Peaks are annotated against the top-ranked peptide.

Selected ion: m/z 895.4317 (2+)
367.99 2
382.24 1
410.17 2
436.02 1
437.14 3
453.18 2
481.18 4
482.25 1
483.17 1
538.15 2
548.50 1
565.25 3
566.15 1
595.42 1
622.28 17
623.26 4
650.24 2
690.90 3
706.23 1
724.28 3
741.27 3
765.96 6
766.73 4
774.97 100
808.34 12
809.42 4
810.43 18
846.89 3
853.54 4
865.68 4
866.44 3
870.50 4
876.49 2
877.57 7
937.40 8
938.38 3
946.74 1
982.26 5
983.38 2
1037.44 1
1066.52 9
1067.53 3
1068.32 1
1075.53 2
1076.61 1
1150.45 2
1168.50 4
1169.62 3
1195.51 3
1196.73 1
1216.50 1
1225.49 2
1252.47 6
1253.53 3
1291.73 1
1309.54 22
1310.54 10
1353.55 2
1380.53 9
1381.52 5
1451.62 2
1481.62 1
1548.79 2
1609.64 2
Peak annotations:
y(3)	437.14
y(4)	565.25
y(5)	622.28
y(6)	808.34
y(7)	937.40
y(8)	1066.52
y(9)	1195.51
y(10)	1252.47
y(11)	1309.54
y(12)	1380.53
y(12)^2	690.90
y(13)	1451.62
y(14)^2	774.97
y(15)^2	810.43
b(5)	410.17
b(6)	481.18
b(9)	724.28
b(10)	853.54
b(11)	982.26
b(12)	1168.50
b(13)	1225.49
b(14)	1353.55
b(15)	1481.62
b(16)	1609.64
b(12)-H2O	1150.45
b(6)+i	482.25
y(4)+i	566.15
y(5)+i	623.26
y(6)+i	809.42
y(7)+i	938.38
b(11)+i	983.38
y(8)+i	1067.53
b(12)+i	1169.62
y(10)+i	1253.53
y(11)+i	1310.54
y(12)+i	1381.52
Hits:
#1 LGAPAAGGEEEWGQQQR(+6), confident
Modified residues: a heavy SILAC label on R17
Elemental formula: C69[13C]6H114N24O27
Monoisotopic mass: 1788.8487 Da
Mass error: +0.1 ppm
Matched intensity: 82%
Bond coverage: 15 of 16
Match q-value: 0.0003

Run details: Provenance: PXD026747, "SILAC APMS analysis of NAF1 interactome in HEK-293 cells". The analysed material came from Homo sapiens. Conditions of this sample: strain: Flp-In T-REx 293; material: cells; time: 3 h induction. Protease: trypsin. Spectra from LTQ Orbitrap Elite. MS2 resolution: low (0.5 m/z tolerance).